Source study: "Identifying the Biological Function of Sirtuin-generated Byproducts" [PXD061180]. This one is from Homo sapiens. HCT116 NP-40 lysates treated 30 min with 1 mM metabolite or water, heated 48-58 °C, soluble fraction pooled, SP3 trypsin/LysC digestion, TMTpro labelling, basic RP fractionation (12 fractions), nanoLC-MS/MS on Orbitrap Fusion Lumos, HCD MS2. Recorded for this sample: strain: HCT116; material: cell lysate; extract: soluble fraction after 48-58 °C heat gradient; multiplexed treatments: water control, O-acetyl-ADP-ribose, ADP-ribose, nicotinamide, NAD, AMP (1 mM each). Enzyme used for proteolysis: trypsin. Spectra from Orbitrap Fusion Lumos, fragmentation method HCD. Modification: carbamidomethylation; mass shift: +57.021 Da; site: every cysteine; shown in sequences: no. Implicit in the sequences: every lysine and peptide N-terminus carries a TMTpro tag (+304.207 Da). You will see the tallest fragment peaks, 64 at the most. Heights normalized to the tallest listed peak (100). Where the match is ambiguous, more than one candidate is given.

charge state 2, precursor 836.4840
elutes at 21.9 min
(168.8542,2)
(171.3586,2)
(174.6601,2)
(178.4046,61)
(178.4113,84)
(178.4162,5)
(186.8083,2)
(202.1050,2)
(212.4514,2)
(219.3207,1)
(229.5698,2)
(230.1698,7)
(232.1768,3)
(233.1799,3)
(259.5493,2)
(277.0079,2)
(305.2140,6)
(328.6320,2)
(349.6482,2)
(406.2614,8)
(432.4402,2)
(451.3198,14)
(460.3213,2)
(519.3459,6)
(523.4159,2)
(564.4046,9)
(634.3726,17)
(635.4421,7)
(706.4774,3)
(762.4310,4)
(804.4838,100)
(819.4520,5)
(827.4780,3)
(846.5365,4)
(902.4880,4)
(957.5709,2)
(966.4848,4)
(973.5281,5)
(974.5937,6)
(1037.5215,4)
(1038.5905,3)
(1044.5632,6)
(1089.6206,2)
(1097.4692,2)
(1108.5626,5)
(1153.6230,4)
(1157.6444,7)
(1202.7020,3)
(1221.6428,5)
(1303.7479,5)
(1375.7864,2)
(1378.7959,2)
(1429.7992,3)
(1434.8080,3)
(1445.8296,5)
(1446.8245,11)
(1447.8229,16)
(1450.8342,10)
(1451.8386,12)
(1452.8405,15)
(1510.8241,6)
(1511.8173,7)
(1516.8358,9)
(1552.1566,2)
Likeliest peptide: TIDQGM[Oxidation]AALK
How sure: 99%
Mods: oxidation on M6
Precursor error: +0.7 ppm
Intensity explained: 45%
Bond coverage: 9 of 9
Protein: YTH domain-containing family protein 2 (YTHDF2, Q9Y5A9)
Residues: 184-193
Protein's organism: Homo sapiens
Precursor neutral mass: 1670.953 Da
Termini: one end was not made by the enzyme
What each peak is: intact tag at 305.2140, b1 at 406.2614, y1 at 451.3198, b2 at 519.3459, y2 at 564.4046, b3 at 634.3726, y3 at 635.4421, y4 at 706.4774, b4 at 762.4310, parent-CH4SO++ at 804.4838, b5 at 819.4520, parent-H2O++ at 827.4780, y6-CH4SO at 846.5365, b6-CH4SO at 902.4880, b6 at 966.4848, b7-CH4SO at 973.5281, y7-CH4SO at 974.5937, b7 at 1037.5215, y7 at 1038.5905, b8-CH4SO at 1044.5632, y8-CH4SO at 1089.6206, b8 at 1108.5626, y8 at 1153.6230, b9-CH4SO at 1157.6444, y9-CH4SO at 1202.7020, b9 at 1221.6428